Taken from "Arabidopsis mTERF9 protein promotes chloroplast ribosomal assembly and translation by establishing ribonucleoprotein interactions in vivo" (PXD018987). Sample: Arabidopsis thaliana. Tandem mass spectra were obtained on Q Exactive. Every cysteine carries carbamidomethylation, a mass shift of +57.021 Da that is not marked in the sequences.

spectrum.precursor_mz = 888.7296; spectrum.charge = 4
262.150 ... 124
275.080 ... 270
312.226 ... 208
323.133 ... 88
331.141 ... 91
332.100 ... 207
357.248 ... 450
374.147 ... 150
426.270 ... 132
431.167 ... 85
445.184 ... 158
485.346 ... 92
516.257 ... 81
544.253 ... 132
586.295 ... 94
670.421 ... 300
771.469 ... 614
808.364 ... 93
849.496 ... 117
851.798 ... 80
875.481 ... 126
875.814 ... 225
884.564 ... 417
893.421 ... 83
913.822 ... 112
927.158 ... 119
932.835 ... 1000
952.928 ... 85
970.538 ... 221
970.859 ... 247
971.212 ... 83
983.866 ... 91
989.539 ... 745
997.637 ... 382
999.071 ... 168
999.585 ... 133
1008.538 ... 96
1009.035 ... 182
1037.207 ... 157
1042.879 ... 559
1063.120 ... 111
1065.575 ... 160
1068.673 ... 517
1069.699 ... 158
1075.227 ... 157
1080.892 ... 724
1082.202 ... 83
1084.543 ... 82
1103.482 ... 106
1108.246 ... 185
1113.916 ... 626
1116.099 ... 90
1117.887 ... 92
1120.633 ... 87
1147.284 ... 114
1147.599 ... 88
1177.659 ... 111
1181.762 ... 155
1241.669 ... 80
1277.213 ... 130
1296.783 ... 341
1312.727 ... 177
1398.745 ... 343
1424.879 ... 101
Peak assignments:
y3 +PIK: 357.248
y4 +K: 485.346
y6 +GQ: 670.421
y7 +T: 771.469
y8 +I: 884.564
y9 +L: 997.637
y10 +A: 1068.673
y11 +I: 1181.762
y12 +D: 1296.783
y13 +K: 1424.879
y16^2+ +AAM: 849.496
y19^2+ +GLE: 999.071
y20^2+ +K: 1063.120
y21^2+ +D: 1120.633
y22^2+ +N: 1177.659
y23^2+ +Q: 1241.669
y24^2+ +A: 1277.213
y24^3+: 851.798
y25^2+ +A: 1312.727
y25^3+: 875.481
y26^3+ +D: 913.822
y27^2+ +G: 1398.745
y27^3+: 932.835
y29^3+ +GI: 989.539
y30^3+ +C: 1042.879
y31^3+ +N: 1080.892
y32^3+ +V: 1113.916
b3 +IVV: 312.226
b4 +N: 426.270
b5 +C: 586.295
internal-NC: 275.080
internal-CGI: 331.141
internal-NCG: 332.100
internal-VNC: 374.147
internal-VNCG: 431.167
internal-NCGI: 445.184
y25^3+ isotope: 875.814
y19^2+ isotope: 999.585
Sequence: IVVNCGIGDAAQNDKGLEAAMKDIALITGQKPIK
Probability: 0.99
Other candidates: none close
Chemical formula: C153H263N43O49S2
Precursor mass error: +1.2 ppm
Bonds covered: 24 of 33
Protein's organism: Arabidopsis thaliana